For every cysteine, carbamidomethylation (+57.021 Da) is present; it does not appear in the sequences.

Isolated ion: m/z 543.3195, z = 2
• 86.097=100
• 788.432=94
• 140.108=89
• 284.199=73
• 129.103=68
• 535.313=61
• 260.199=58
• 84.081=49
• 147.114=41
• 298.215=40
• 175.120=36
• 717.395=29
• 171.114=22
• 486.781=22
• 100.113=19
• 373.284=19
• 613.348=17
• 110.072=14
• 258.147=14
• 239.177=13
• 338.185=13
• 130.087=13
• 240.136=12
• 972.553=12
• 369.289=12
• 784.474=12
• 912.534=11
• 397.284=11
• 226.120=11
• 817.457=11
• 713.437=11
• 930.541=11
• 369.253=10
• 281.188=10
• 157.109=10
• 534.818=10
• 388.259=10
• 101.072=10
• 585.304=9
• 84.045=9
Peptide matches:
1) IK(prop)ATNNK(prop)GK (prob. 90%)
Modifications: propionylation on K2 and propionylation on K7 | Molecular formula: C47H84N14O15 | Calculated mass: 1084.6241 Da | Error: +0.4 ppm | Explained intensity: 45% | Bonds covered: 5 of 8 | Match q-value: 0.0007 | Source protein: Thioredoxin reductase 1, cytoplasmic (TXNRD1, Q16881) | Measured neutral mass: 1084.624 Da
Assigned peaks:
• 86.097=100 = L/I immonium
• 788.432=94 = y7
• 140.108=89 = none
• 284.199=73 = none
• 129.103=68 = y1-H2O
• 535.313=61 = none
• 260.199=58 = none
• 84.081=49 = K-NH3 immonium
• 147.114=41 = y1
• 298.215=40 = b2
• 175.120=36 = none
• 717.395=29 = y6
• 171.114=22 = none
• 486.781=22 = y8++
• 100.113=19 = none
• 373.284=19 = none
• 613.348=17 = none
• 110.072=14 = none
• 258.147=14 = none
• 239.177=13 = none
• 338.185=13 = none
• 130.087=13 = y1-NH3
• 240.136=12 = none
• 972.553=12 = y8
• 369.289=12 = none
• 784.474=12 = none
• 912.534=11 = none
• 397.284=11 = none
• 226.120=11 = none
• 817.457=11 = none
• 713.437=11 = none
• 930.541=11 = none
• 369.253=10 = b3
• 281.188=10 = b2-NH3
• 157.109=10 = none
• 534.818=10 = none
• 388.259=10 = y3
• 101.072=10 = none
• 585.304=9 = none
• 84.045=9 = none

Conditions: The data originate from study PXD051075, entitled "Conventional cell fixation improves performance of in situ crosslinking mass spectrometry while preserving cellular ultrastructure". The study covers Escherichia coli and Homo sapiens. Recorded for this sample: strain: A549; material: cells; treatment: no fixation; dose: 1 mM labeling reagent; time: 30 min labeling; medium: Ham's F-12K with 10% FBS. Protease for the digest: trypsin. The fragmentation method was HCD, and the measurements were made on Orbitrap Eclipse.